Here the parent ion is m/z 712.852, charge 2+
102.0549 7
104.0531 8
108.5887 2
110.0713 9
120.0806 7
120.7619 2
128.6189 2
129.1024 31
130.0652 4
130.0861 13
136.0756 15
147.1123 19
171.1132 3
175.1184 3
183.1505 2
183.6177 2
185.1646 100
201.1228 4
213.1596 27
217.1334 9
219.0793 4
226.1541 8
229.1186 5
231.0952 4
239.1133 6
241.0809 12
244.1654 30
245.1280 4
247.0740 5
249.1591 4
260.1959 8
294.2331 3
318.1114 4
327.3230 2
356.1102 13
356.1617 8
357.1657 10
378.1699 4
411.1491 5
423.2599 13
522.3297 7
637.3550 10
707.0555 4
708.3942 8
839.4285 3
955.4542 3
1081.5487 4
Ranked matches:
1) LVEEDMADVYLK [secure]
Chemical formula: C63H101N13O22S | Monoisotopic mass: 1423.6905 Da | Intensity explained: 64% | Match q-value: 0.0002
Fragment assignments: 185.1646 a2, 129.1024 y1-18, 213.1596 b2, 147.1123 y1, 136.0756 immonium Y, 423.2599 y3, 130.0861 y1-17, 637.3550 y5, 260.1959 y2, 104.0531 immonium M, 708.3942 y6, 522.3297 y4, 102.0549 immonium E, 247.0740 DM internal, 229.1186 VE internal, 318.1114 DMA internal, 201.1228 VE-28 internal, 219.0793 DM-28 internal, 839.4285 y7

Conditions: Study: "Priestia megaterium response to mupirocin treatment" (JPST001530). The sample was taken from Priestia megaterium NBRC 15308 = ATCC 14581. Sample details: strain: NBRC 15308 (ATCC 14581). The peptides come from proteins digested with trypsin. Data acquired on Q Exactive.